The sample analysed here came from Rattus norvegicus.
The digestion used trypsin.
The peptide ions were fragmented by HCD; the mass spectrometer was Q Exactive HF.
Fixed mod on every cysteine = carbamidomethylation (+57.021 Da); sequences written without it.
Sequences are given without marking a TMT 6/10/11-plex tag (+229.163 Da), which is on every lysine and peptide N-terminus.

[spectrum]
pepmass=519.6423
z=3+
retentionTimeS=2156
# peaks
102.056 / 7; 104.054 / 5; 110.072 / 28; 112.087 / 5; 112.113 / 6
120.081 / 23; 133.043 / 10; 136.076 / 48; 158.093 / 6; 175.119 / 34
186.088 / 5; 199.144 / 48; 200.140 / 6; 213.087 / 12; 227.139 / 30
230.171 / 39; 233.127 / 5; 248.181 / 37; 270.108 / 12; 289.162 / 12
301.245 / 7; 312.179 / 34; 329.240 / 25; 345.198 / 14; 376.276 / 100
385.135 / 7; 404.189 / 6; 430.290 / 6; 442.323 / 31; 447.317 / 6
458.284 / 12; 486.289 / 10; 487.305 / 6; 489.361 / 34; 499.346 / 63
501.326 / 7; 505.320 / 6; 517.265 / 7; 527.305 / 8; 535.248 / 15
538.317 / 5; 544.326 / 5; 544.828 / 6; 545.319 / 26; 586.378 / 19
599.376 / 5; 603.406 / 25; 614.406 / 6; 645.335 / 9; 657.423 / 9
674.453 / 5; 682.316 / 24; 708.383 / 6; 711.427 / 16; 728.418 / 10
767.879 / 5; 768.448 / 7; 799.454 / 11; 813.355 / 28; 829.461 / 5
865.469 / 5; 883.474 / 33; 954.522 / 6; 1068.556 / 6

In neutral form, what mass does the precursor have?
The value is 1555.905 Da, the product of (m/z − 1.00728) and 3.

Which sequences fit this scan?
VLGPDGDANLK (high)

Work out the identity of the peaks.
230.171 [cleaved tag]; 270.108 [internal GPD]; 301.245 [a1]; 329.240 [b1]; 376.276 [y1]; 385.135 [internal PDGD]; 442.323 [b2]; 489.361 [y2]; 499.346 [b3]; 586.378 [y3-NH3]; 603.406 [y3]; 711.427 [b5]; 768.448 [b6]; 829.461 [y6-NH3]; 865.469 [b7-H2O]; 883.474 [b7]; 1068.556 [b9]

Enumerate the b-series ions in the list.
b1, b2, b3, b5, b6, b7 and b9.

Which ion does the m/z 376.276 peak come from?
The peak at m/z 376.276 is y1: the last residue (K), charge 1+.

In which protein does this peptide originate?
Plasma protease C1 inhibitor (Serping1, Q6P734), residues 255 to 265.